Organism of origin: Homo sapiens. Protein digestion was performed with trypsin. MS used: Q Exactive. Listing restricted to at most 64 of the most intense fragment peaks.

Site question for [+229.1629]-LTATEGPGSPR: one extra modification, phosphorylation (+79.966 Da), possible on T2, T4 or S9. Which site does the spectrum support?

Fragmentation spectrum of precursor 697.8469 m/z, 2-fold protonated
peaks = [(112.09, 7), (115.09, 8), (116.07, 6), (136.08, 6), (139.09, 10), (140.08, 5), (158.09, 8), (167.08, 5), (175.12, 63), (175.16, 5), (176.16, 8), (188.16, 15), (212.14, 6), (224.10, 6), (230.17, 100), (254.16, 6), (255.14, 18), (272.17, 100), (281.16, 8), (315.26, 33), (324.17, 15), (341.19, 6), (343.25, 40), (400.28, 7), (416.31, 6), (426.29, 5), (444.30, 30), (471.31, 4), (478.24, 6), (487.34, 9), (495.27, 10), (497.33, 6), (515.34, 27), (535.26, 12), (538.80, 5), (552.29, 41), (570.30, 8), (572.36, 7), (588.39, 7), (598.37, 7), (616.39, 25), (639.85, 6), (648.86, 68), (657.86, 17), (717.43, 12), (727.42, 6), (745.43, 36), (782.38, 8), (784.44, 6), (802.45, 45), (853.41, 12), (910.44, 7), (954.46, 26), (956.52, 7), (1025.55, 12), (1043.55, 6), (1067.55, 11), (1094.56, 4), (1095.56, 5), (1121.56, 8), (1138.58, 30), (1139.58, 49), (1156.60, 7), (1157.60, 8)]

b4 at 616.39, b5 at 745.43 and b6 at 802.45 can be matched with the modification on S9, but not with it on T4. b2 at 444.30, b5 at 745.43 and b6 at 802.45 can be explained by S9 but not by T2. The modified residue is S9: [+229.1629]-LTATEGPGS[+79.9663]PR.

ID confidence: confident
Identified fragments:
175.12 y1
272.17 y2
343.25 b1
444.30 b2
515.34 b3
616.39 b4
745.43 b5
802.45 b6
956.52 b8
158.09 y1-NH3
254.16 y2-H2O
255.14 y2-NH3
341.19 y3-H3PO4
495.27 y5-H3PO4
552.29 y6-H3PO4
782.38 y8-H3PO4
853.41 y9-H3PO4
954.46 y10-H3PO4
426.29 b2-H2O
497.33 b3-H2O
598.37 b4-H2O
727.42 b5-H2O
784.44 b6-H2O
1025.55 b9-H3PO4
315.26 a1
416.31 a2
487.34 a3
588.39 a4
717.43 a5
648.86 precursor-H3PO4++
112.09 R-NH3 immonium
230.17 cleaved tag